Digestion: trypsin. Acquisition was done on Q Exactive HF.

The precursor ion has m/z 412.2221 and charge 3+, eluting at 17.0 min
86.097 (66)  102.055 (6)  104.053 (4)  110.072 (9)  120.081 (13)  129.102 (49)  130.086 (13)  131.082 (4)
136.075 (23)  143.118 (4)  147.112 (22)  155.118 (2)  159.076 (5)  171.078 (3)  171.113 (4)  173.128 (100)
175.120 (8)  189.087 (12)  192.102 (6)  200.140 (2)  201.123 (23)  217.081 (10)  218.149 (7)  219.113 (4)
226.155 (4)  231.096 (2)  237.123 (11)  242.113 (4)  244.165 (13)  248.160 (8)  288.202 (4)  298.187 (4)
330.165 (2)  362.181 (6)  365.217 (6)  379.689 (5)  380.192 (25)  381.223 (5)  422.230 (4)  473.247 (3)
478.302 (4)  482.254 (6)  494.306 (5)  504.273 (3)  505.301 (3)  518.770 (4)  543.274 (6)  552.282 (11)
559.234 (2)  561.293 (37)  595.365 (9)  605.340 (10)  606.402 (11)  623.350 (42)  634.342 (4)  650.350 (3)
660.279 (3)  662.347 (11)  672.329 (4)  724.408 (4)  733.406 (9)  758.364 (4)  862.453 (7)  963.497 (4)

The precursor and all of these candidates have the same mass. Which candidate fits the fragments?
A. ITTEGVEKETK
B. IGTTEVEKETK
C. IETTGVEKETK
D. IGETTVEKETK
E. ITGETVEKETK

B = IGTTEVEKETK.

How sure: high, 99%
Explained peaks: L/I immonium 86.10, E immonium 102.06, y(1)-H2O 129.10, y(1)-NH3 130.09, a(2) 143.12, y(1) 147.11, b(2) 171.11, a(3) 244.17, y(2) 248.16, int. TEV 330.17, y(8)-H2O(2+) 473.25, y(8)(2+) 482.25, y(4) 505.30, y(10)-H2O(2+) 552.28, y(10)(2+) 561.29, y(5) 634.34, y(6) 733.41, y(7) 862.45, y(8) 963.50
Further peaks fit a co-eluting peptide: AKKEEGDIFAK [z=3] - b(2) 200.14, y(2) 218.15, y(3) 365.22, y(4) 478.30, y(6) 650.35, b(7) 758.36